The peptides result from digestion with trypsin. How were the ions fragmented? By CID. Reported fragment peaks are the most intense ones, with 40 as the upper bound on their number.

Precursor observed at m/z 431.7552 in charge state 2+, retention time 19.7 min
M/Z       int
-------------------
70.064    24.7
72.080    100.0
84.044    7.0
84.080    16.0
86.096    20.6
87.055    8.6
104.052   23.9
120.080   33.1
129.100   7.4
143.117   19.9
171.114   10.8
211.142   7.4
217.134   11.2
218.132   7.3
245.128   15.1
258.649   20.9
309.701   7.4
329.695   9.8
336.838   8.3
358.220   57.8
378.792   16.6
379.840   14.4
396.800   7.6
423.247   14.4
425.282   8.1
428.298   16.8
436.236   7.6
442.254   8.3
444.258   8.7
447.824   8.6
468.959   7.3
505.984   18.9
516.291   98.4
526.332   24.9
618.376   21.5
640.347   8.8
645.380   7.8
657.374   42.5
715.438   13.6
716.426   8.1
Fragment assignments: no ion series assigned
Potential peptides: unidentified
Observed mass: 861.496 Da